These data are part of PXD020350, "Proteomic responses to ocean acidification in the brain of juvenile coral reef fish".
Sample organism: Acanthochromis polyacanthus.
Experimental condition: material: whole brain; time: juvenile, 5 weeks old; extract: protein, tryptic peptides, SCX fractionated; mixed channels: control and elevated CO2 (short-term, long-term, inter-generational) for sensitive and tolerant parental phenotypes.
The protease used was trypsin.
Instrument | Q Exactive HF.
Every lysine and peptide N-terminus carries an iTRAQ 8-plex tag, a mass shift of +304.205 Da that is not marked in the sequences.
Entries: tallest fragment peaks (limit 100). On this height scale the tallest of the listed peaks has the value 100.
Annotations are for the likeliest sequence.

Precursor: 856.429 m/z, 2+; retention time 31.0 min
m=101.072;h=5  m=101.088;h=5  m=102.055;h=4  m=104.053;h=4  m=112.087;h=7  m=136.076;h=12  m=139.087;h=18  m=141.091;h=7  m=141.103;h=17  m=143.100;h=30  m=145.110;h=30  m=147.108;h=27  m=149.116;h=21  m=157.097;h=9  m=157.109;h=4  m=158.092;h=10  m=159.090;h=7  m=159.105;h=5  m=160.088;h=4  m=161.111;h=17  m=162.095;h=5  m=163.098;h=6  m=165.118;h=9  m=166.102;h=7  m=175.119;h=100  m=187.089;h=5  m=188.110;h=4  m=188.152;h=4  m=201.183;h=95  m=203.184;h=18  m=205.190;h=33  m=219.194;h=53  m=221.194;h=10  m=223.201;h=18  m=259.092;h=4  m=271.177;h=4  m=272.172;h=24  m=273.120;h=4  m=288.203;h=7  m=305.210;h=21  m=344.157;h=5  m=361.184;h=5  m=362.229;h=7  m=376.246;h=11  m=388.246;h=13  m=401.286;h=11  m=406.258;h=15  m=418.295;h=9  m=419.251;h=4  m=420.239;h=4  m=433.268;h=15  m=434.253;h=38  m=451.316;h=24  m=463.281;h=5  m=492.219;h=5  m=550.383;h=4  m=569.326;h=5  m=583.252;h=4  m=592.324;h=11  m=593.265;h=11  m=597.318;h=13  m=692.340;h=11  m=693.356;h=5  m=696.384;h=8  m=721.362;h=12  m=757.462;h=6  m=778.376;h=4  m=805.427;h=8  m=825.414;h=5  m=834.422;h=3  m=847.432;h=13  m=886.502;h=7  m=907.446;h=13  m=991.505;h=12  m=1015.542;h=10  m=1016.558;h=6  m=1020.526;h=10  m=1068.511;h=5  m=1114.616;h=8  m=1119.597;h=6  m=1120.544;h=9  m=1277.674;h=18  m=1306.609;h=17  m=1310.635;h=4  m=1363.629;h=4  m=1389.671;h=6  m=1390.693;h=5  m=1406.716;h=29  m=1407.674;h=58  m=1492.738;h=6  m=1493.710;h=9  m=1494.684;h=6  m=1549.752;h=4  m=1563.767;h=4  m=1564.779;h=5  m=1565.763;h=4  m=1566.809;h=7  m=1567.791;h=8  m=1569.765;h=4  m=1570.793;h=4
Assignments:
175.119 y1 +R
361.184 y3 +AD
492.219 y4 +M
593.265 y5 +T
692.340 y6 +V
805.427 y7 +L
991.505 y8 +W
1120.544 y9 +E
1306.609 y11 +GE
406.258 b1 +T
463.281 b2 +G
592.324 b3 +E
721.362 b4 +E
907.446 b5 +W
1020.526 b6 +L
1119.597 b7 +V
157.109 y1-18
158.092 y1-17
273.120 y2-17
344.157 y3-17
847.432 parent-18(2+)
102.055 immonium E
104.053 immonium M
112.087 immonium R-17
159.090 immonium W
305.210 intact tag
Possible identities: {"TGEEWLVTMADR": "very likely, 90%"}
Mods: only the fixed ones | Bond coverage: 10 of 11 | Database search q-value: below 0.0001 | From protein: Major vault protein (A0A3Q1G904) | Protein positions: 258-269